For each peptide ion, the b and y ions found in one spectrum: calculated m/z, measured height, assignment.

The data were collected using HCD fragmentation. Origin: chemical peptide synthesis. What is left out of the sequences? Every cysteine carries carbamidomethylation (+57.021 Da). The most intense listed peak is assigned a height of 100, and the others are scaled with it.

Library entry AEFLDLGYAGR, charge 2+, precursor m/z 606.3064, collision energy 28
	175.1190, 2.0% y1
	201.0870, 46.0% b2
	232.1404, 6.0% y2
	303.1775, 10.0% y3
	348.1554, 47.0% b3
	376.1903, 20.0% y7++
	461.2395, 4.0% b4
	466.2408, 13.0% y4
	506.2665, 10.0% y9++
	523.2623, 78.0% y5
	576.2664, 13.0% b5
	636.3464, 42.0% y6
	689.3505, 4.0% b6
	746.3719, 2.0% b7
	751.3734, 100.0% y7
	864.4574, 46.0% y8
	1011.5258, 41.0% y9

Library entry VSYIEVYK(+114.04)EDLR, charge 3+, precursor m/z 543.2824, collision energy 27
	175.1190, 12.0% y1
	187.1077, 54.0% b2
	288.2030, 69.0% y2
	350.1711, 9.0% b3
	387.7089, 15.0% y5++
	403.2299, 20.0% y3
	463.2551, 5.0% b4
	469.2405, 35.0% y6++
	518.7747, 23.0% y7++
	532.2725, 58.0% y4
	583.2960, 31.0% y8++
	592.2977, 22.0% b5
	639.8381, 60.0% y9++
	691.3661, 6.0% b6
	721.3698, 60.0% y10++
	764.8857, 74.0% y11++
	774.4105, 55.0% y5
	854.4294, 1.0% b7
	937.4738, 100.0% y6
	1036.5422, 52.0% y7
	1165.5847, 64.0% y8
	1278.6688, 9.0% y9

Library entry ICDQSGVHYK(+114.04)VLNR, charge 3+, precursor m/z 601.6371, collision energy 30
	175.1190, 8.0% y1
	274.1220, 14.0% b2
	289.1619, 4.0% y2
	402.2459, 7.0% y3
	501.3144, 6.0% y4
	522.2909, 13.0% y7++
	571.8251, 3.0% y8++
	600.3358, 10.0% y9++
	643.8518, 24.0% y10++
	707.8811, 11.0% y11++
	743.4523, 9.0% y5
	765.3946, 100.0% y12++
	845.4099, 93.0% y13++
	906.5156, 15.0% y6
	1043.5745, 13.0% y7

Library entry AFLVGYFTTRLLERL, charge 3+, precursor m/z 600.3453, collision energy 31
	219.1128, 47.0% b2
	288.2030, 2.0% y2
	332.1969, 23.0% b3
	431.2653, 1.0% b4
	501.3087, 2.0% y8++
	574.8430, 6.0% y9++
	643.4138, 1.0% y5
	656.3746, 10.0% y10++
	684.8853, 100.0% y11++
	734.4196, 90.0% y12++
	790.9616, 61.0% y13++
	864.4958, 2.0% y14++

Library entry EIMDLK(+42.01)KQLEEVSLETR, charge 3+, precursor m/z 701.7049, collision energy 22
	243.1339, 11.0% b2
	405.2092, 25.0% y3
	514.7759, 7.0% b8++
	518.2933, 26.0% y4
	571.3179, 30.0% b9++
	605.3253, 100.0% y5
	635.8392, 37.0% b10++
	666.3619, 27.0% y11++
	700.3605, 49.0% b11++
	704.3937, 36.0% y6
	749.8947, 10.0% b12++
	751.4147, 30.0% y12++
	793.4107, 10.0% b13++
	807.9567, 9.0% y13++
	833.4363, 43.0% y7
	865.4702, 43.0% y14++
	930.9904, 86.0% y15++
	962.4789, 31.0% y8